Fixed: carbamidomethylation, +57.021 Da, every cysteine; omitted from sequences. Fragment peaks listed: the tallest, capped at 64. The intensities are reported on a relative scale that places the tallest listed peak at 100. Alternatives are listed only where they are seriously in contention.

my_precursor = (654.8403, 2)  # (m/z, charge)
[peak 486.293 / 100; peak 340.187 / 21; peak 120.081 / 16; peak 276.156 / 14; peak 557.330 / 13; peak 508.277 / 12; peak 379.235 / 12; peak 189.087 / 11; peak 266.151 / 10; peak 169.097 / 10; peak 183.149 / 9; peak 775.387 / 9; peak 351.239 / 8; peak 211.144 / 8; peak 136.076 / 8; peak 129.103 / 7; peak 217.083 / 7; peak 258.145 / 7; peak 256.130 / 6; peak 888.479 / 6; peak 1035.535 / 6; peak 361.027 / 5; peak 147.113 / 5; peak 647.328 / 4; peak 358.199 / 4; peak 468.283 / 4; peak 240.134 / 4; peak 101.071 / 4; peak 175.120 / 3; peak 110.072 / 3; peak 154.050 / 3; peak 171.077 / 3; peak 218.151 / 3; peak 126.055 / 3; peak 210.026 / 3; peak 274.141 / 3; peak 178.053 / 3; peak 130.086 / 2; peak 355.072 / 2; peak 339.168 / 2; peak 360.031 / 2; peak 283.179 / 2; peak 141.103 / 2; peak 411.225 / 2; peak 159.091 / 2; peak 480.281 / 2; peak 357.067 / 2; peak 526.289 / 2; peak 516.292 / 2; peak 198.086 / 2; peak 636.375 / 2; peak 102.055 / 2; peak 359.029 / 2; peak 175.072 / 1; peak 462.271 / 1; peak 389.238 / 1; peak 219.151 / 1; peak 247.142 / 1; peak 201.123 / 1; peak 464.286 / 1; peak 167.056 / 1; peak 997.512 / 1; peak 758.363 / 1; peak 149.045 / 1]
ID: SSVFLQMNNLR, probability 90%
PTMs: none
Chemical formula: C56H93N17O17S
Mass error: +0.3 ppm
Share of listed intensity explained: 15%
Backbone bonds with an ion: 7 of 10
Neutral mass: 1307.666 Da
Residues whose order the peaks leave open: N8-L10
Peaks accounted for: 101.071 (Imm-Q), 120.081 (Imm-F), 175.072 (b2), 175.120 (y1), 256.130 (b3-H2O), 274.141 (b3), 516.292 (y4), 647.328 (y5), 758.363 (y6-NH3), 775.387 (y6), 888.479 (y7), 1035.535 (y8)

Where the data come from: The proteins underwent trypsin digestion. Spectrometer: Orbitrap Fusion. Note that fragments of known charge are reported as if singly charged.